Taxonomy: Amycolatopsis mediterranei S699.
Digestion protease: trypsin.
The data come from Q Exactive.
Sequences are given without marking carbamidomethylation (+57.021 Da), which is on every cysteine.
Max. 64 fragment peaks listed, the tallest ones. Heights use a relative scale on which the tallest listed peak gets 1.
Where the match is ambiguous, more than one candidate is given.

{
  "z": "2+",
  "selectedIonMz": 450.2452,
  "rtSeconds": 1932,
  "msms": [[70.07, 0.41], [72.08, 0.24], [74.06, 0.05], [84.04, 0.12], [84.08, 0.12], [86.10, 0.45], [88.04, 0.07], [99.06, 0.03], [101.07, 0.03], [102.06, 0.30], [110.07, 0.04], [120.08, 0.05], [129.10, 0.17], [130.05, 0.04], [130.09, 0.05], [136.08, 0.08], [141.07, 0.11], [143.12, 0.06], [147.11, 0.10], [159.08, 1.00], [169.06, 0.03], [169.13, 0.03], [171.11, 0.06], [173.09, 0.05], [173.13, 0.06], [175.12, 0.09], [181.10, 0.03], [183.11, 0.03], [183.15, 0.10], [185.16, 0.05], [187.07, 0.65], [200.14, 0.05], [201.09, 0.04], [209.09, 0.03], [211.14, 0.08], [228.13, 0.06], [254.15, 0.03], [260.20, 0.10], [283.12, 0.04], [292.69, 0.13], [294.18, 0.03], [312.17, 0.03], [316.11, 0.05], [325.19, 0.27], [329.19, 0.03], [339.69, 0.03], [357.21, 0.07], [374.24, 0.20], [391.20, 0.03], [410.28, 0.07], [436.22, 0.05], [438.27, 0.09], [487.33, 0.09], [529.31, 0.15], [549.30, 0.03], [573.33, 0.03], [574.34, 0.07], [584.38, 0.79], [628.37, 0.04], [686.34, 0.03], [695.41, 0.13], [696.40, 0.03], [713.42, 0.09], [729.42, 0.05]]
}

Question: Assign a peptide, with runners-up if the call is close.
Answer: DAEPLNLK
Probability correct: 99%

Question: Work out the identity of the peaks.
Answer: immonium P 70.07, immonium E-H2O 84.04, immonium K-NH3 84.08, immonium L/I 86.10, a1 88.04, immonium E 102.06, y1-H2O 129.10, y1-NH3 130.09, y1 147.11, a2 159.08, b2-H2O 169.06, internal AE-CO 173.09, internal PL-CO 183.15, b2 187.07, internal LN-CO 200.14, internal AE 201.09, internal PL 211.14, internal LN 228.13, y2 260.20, y5^2+ 292.69, b3 316.11, internal PLN 325.19, y6^2+ 357.21, y3 374.24, internal PLNL 438.27, y4 487.33, y5 584.38, y6-H2O 695.41, y6 713.42